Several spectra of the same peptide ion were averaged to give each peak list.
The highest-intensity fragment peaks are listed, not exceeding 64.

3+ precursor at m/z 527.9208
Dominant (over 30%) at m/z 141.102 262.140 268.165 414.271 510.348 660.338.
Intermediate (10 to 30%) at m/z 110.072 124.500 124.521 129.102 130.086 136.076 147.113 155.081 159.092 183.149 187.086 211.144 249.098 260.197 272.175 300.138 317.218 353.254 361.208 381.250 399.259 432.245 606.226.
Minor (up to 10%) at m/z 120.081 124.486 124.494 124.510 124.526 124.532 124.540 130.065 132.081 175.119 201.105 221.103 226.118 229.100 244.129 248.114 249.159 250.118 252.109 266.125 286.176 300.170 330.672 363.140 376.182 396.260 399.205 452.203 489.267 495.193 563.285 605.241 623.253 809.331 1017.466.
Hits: {"LWQHNQDPMAVDK": "99%"}
Monoisotopic mass: 1580.7406 Da
Matched intensity: 32%
Cleavages seen: 8 of 12
Protein: Transaldolase B (talB, P0A870)
Residues: 282-294
Organism: Escherichia coli
Fragment matches: [(660.338, "y6"), (262.140, "y2"), (147.113, "y1"), (129.102, "y1-H2O"), (272.175, "a2"), (110.072, "immonium H"), (159.092, "immonium W"), (432.245, "y4"), (130.086, "y1-NH3"), (300.138, "internal PMA"), (361.208, "y3"), (495.193, "internal HNQD"), (300.170, "b2"), (563.285, "y5"), (399.205, "internal PMAV"), (1017.466, "y9"), (244.129, "y2-H2O"), (330.672, "y6²⁺"), (452.203, "internal WQH")]

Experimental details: The sample originates from Escherichia coli. Note that fragmentation was by HCD.